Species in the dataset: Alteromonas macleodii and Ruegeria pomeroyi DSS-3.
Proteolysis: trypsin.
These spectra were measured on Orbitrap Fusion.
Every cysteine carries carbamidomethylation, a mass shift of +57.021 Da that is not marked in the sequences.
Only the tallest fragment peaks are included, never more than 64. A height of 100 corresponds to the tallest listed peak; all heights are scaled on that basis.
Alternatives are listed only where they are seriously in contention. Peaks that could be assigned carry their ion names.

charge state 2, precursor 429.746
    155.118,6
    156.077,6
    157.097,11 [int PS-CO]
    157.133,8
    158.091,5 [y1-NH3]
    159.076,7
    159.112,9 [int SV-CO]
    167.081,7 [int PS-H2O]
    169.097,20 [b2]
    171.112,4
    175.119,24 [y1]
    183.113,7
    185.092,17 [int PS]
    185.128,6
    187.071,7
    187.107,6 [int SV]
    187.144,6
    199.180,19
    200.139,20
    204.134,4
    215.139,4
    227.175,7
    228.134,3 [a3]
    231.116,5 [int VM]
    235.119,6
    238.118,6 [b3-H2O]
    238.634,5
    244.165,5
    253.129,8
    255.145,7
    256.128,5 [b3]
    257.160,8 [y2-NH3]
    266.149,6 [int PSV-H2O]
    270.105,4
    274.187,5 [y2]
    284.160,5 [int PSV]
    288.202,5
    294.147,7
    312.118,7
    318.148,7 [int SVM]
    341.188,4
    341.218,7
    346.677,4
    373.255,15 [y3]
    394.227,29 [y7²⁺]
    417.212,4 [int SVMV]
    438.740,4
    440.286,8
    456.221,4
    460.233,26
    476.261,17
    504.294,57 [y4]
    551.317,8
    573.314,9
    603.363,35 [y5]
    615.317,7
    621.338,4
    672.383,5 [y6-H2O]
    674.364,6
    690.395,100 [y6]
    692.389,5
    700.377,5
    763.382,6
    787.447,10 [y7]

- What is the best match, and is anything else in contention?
  APSVMVVR (confidence 0.99)

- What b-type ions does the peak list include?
  b2 and b3.

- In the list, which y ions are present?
  y1, y2, y3, y4, y5, y6 and y7.